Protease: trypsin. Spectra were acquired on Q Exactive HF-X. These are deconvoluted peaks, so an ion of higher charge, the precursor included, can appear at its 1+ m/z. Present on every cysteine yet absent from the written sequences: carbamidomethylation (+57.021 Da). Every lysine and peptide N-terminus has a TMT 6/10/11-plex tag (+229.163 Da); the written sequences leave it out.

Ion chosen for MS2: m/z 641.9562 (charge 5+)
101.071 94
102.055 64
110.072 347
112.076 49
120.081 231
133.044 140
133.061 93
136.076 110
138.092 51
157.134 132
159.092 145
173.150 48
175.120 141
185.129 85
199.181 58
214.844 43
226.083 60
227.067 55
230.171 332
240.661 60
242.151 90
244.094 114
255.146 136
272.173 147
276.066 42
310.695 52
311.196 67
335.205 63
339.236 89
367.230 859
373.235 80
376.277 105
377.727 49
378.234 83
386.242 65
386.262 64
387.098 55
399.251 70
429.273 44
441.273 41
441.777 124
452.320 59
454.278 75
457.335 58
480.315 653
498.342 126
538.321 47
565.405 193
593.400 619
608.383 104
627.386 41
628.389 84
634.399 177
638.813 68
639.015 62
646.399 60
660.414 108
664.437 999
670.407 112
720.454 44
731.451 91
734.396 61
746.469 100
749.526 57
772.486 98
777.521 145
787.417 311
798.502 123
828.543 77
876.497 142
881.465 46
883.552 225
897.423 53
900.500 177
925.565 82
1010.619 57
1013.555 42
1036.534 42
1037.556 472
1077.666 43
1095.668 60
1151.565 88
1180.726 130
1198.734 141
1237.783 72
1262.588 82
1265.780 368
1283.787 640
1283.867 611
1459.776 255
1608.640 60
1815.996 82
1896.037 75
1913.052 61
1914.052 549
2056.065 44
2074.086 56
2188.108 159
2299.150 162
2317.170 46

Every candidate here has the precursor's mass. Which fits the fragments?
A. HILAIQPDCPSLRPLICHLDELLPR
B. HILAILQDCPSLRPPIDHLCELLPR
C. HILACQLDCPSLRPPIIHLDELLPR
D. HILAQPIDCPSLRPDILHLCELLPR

B fits best.

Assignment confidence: near certain, 99%
Annotation:
101.071,Q immonium
102.055,E immonium
110.072,H immonium
133.044,C(cam) immonium
157.134,int(LA-CO)
175.120,y1+
185.129,int(LA)
230.171,whole tag
240.661,b2++
242.151,int(LQ)
244.094,int(QD)
255.146,y2-NH3+
272.173,y2+
276.066,int(DC)
339.236,a1+
367.230,b1+
452.320,a2+
454.278,int(PSLR)
480.315,b2+
498.342,y4+
565.405,a3+
593.400,b3+
627.386,y5+
664.437,b4+
749.526,a5+
777.521,b5+
787.417,y6+
900.500,y7+
1037.556,y8+
1459.776,y12+
1815.996,y15+
1896.037,y16-NH3+
1913.052,y16+
2056.065,y17-NH3+
2188.108,y18+
2299.150,y19-NH3+